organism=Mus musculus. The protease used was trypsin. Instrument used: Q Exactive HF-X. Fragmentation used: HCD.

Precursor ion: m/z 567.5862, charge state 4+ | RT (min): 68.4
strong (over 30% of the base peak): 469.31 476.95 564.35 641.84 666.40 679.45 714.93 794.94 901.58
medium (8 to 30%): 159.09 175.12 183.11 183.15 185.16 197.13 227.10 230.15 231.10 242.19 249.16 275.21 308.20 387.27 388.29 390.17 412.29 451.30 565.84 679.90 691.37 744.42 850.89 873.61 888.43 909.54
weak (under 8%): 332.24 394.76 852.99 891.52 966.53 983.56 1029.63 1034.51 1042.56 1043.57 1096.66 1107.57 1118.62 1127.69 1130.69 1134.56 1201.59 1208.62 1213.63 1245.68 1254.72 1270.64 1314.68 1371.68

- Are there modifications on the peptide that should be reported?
  Nope.

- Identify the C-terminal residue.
  It is lysine (K).

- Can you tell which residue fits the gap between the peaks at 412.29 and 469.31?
  The gap is 57.02, which matches glycine (G), residue mass 57.02.

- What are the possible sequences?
  KGLIGPLTELDTKDVDALLKK
Confidence: 99%

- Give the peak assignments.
  275.21 is y2 | 388.29 is y3 | 1029.63 is y9 | 1130.69 is y10 | 565.84 is y10++ | 679.90 is y12++ | 744.42 is y13++ | 794.94 is y14++ | 412.29 is b4 | 469.31 is b5 | 679.45 is b7 | 909.54 is b9 | 451.30 is b5-H2O

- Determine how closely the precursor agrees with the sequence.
  From the calculated m/z, 567.5860, an error of +0.4 ppm follows.